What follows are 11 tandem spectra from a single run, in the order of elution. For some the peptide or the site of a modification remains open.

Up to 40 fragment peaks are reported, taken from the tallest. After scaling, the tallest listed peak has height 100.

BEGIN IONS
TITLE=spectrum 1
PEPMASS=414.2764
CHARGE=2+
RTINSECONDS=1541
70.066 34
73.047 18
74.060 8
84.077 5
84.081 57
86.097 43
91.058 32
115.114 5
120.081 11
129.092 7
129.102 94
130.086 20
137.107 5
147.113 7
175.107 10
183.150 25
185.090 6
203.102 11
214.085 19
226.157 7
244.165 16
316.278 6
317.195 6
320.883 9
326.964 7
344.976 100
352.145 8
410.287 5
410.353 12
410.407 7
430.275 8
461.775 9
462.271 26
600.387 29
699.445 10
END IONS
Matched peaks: none made
Candidate peptides: not identified

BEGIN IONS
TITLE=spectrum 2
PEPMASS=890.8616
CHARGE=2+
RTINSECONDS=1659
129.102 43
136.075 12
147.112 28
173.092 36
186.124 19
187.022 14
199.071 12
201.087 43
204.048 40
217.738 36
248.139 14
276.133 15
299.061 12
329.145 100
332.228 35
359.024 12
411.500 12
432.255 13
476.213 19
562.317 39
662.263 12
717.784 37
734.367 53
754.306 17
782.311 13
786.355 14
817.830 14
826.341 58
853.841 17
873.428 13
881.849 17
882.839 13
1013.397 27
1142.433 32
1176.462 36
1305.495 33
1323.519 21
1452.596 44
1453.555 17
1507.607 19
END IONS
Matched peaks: none made
Candidate peptides: none found

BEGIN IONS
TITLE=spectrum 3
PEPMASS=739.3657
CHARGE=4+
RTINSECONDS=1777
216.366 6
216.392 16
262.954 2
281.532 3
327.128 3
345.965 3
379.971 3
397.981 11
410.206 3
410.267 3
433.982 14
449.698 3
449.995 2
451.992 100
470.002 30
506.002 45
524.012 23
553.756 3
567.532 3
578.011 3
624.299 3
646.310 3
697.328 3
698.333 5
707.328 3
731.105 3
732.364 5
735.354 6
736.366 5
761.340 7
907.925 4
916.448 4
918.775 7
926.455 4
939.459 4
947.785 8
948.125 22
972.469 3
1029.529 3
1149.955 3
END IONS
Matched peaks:
m/z 646.31: y5
m/z 761.34: y6
m/z 449.70: y7 2+
m/z 624.30: y10 2+
m/z 918.78: y23 3+
m/z 947.79: y24 3+
m/z 972.47: b17 2+
m/z 948.13: y24 3+ isotope
Candidate peptides:
1. LSGQDVERGTFSHRHHVLHDQEVDR [90%]
Error: +1.5 ppm
Cleavages seen: 7 of 24
Source protein: 2-oxoglutarate dehydrogenase-like, mitochondrial (Ogdhl, E9Q7L0)
Order not fixed by the main ion series: G3-H15, H16-V17, Q21-R25

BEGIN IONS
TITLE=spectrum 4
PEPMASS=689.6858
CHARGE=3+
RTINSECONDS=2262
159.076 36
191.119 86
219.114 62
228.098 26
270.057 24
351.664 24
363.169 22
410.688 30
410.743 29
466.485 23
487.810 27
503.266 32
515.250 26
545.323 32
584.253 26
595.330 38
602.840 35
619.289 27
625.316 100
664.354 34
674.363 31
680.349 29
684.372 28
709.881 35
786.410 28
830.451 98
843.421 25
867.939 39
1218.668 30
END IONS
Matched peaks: none made
Candidate peptides: none found

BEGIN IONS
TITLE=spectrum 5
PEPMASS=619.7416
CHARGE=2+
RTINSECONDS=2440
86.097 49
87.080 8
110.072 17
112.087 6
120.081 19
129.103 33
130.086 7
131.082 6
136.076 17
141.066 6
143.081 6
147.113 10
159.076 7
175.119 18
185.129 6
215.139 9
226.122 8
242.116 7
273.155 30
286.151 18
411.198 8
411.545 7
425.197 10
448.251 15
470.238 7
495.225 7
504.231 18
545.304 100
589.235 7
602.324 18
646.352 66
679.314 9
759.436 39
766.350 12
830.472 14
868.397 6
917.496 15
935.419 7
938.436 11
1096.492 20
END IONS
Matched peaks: none made
Candidate peptides: none found
Seems to contain ions of: SGGSRSFSTASAITPSVSR (3+), giving y1 175.12, y4 448.25, y5 545.30, y6 646.35, b7 679.31, y7 759.44, b8 766.35, y8 830.47, b10 938.44

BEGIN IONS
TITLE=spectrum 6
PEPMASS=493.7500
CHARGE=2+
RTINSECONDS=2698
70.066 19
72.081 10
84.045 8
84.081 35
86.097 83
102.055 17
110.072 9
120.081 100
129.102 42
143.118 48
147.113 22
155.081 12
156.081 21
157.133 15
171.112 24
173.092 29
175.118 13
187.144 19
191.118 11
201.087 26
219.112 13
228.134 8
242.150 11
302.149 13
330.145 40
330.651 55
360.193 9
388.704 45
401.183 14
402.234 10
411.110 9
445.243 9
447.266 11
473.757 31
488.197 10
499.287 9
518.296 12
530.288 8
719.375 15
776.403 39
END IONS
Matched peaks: none made
Candidate peptides: none found

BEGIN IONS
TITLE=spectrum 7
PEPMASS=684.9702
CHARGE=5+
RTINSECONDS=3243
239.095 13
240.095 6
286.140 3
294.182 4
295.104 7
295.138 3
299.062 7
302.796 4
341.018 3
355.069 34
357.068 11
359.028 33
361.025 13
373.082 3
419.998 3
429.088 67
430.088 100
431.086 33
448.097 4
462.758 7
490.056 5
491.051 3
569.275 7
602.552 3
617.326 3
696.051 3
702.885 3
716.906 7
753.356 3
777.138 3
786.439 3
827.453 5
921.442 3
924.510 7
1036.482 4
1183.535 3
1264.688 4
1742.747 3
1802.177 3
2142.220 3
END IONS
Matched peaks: none made
Candidate peptides: no peptide assigned

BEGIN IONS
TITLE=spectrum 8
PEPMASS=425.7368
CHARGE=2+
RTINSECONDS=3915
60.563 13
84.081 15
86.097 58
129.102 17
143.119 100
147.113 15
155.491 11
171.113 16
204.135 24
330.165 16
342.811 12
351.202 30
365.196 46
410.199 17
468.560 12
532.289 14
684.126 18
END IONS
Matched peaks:
m/z 147.11: y1
m/z 204.14: y2
m/z 351.20: y3
m/z 171.11: b2
m/z 129.10: y1-H2O
m/z 143.12: a2
m/z 330.17: LTD internal
m/z 84.08: Imm-K-NH3
m/z 86.10: Imm-L/I
Candidate peptides:
1. GLTDIFGK [75%]
2. something unlisted [25%]

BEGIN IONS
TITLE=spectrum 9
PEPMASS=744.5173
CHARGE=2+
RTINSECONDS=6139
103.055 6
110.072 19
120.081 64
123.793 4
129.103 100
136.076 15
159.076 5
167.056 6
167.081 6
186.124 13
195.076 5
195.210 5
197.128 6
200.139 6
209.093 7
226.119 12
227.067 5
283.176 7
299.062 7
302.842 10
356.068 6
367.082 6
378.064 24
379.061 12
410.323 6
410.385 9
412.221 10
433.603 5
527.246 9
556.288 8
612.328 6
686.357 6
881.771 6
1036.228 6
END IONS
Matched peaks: none made
Candidate peptides: not identified

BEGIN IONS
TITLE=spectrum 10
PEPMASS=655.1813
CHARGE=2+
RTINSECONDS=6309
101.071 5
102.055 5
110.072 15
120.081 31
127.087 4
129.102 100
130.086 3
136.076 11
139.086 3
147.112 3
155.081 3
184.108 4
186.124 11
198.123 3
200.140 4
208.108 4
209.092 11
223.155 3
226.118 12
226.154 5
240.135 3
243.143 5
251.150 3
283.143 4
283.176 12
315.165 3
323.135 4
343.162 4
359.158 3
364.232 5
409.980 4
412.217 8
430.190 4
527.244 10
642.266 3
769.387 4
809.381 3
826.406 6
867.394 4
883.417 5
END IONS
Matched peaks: none made
Candidate peptides: none found

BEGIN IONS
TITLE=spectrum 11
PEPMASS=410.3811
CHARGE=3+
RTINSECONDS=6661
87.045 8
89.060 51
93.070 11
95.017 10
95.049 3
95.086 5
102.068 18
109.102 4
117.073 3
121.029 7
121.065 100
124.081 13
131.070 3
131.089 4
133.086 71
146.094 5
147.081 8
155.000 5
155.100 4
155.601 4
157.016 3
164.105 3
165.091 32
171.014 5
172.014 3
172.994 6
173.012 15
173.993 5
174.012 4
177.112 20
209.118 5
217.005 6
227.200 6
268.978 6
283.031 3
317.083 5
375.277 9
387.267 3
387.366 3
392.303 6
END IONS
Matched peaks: none made
Candidate peptides: none found

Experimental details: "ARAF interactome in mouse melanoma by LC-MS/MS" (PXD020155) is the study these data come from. Sample from Mus musculus. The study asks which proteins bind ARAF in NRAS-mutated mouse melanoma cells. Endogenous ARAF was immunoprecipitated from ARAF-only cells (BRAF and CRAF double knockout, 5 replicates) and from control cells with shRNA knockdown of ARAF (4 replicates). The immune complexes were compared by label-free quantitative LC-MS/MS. Sample conditions: strain: NRAS-mutated mouse melanoma cells; material: cultured melanoma cells; medium: HAM F-12 with 10% fetal bovine serum; extract: anti-ARAF immunoprecipitation, on-bead tryptic digest. Peptides were produced with trypsin as the protease. The spectra come from Q Exactive HF-X, and fragmentation was by HCD.